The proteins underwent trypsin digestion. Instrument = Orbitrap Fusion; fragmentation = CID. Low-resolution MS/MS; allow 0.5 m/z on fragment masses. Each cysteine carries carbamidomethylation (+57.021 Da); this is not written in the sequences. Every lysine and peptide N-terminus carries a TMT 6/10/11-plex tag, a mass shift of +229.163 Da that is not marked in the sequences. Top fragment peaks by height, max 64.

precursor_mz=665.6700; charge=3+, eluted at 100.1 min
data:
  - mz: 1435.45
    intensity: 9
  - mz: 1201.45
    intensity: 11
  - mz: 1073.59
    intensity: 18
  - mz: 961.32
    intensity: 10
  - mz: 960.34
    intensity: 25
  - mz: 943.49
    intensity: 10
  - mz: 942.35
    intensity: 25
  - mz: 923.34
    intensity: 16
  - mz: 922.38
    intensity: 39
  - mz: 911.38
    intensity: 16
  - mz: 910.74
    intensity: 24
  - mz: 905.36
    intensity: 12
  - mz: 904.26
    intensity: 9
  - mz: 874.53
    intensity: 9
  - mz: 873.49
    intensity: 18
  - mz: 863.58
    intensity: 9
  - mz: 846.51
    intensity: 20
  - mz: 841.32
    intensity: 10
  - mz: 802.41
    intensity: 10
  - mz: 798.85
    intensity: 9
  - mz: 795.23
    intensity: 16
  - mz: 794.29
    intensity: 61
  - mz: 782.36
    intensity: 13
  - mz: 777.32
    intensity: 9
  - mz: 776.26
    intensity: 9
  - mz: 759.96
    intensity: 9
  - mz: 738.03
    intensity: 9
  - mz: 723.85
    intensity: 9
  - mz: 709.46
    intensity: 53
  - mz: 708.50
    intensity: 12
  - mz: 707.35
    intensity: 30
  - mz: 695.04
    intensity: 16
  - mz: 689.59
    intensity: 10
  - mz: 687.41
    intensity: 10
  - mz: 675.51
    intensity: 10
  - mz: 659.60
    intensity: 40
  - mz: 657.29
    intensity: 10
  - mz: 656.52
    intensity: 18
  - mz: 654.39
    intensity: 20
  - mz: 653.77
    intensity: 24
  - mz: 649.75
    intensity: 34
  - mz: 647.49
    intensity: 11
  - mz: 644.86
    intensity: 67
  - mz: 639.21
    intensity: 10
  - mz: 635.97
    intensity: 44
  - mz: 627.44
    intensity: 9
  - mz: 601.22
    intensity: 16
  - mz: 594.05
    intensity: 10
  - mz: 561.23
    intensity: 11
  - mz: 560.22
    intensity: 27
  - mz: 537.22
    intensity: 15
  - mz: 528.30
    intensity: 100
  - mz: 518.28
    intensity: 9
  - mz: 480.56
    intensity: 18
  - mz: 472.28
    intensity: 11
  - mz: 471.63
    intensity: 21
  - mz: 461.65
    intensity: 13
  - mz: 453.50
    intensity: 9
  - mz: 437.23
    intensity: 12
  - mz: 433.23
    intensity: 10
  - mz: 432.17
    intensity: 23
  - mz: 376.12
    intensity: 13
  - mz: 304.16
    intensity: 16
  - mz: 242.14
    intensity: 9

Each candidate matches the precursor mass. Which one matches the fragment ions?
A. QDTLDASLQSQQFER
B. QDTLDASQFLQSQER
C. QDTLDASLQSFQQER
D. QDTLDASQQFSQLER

Option C: QDTLDASLQSFQQER.

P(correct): 99%
Ion assignments: [(304.16, "y(2)"), (432.17, "y(3)"), (560.22, "y(4)"), (707.35, "y(5)"), (794.29, "y(6)"), (922.38, "y(7)"), (461.65, "y(7) 2+"), (518.28, "y(8) 2+"), (687.41, "b(4)"), (802.41, "b(5)"), (873.49, "b(6)"), (960.34, "b(7)"), (480.56, "b(7) 2+"), (1073.59, "b(8)"), (537.22, "b(8) 2+"), (1201.45, "b(9)"), (601.22, "b(9) 2+"), (644.86, "b(10) 2+"), (782.36, "b(12) 2+"), (846.51, "b(13) 2+"), (911.38, "b(14) 2+"), (905.36, "y(7)-NH3"), (528.30, "b(8)-H2O 2+"), (635.97, "b(10)-H2O 2+"), (709.46, "b(11)-H2O 2+"), (659.60, "prec-H2O 3+"), (433.23, "y(3) 13C"), (561.23, "y(4) 13C"), (708.50, "y(5) 13C"), (795.23, "y(6) 13C"), (874.53, "b(6) 13C"), (923.34, "y(7) 13C"), (961.32, "b(7) 13C")]